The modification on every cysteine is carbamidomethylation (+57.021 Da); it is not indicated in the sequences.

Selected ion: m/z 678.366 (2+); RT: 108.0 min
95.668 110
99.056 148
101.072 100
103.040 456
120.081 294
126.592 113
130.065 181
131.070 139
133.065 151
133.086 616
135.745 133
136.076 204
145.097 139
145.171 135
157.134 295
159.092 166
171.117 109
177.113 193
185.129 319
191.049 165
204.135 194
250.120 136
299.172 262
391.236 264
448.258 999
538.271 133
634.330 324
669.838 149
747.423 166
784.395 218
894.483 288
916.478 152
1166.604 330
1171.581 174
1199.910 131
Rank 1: LANYFLWPFGK [fairly confident]
Theoretical neutral mass: 1354.7074 Da; Share of listed intensity explained: 47%; Organism: Saccharomyces cerevisiae
Ion assignments:
95.668 110 ?
99.056 148 ?
101.072 100 ?
103.040 456 ?
120.081 294 F immonium
126.592 113 ?
130.065 181 ?
131.070 139 ?
133.065 151 ?
133.086 616 ?
135.745 133 ?
136.076 204 Y immonium
145.097 139 ?
145.171 135 ?
157.134 295 a2
159.092 166 W immonium
171.117 109 ?
177.113 193 ?
185.129 319 b2
191.049 165 ?
204.135 194 y2
250.120 136 ?
299.172 262 b3
391.236 264 ?
448.258 999 y4
538.271 133 ?
634.330 324 y5
669.838 149 precursor-NH3 2+
747.423 166 y6
784.395 218 ?
894.483 288 y7
916.478 152 ?
1166.604 330 ?
1171.581 174 y9
1199.910 131 ?

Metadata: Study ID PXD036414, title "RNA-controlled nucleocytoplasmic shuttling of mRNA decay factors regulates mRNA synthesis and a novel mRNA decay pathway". organism=Saccharomyces cerevisiae. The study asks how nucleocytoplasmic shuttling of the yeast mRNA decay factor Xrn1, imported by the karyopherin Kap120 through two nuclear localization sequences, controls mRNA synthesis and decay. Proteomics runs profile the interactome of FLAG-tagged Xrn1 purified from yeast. Sample conditions: treatment: anti-FLAG pull-down (bait Xrn1-FLAG); extract: SDS-PAGE in-gel tryptic digest. Digestion enzyme: trypsin. The spectra come from Q Exactive, and fragmentation was by HCD.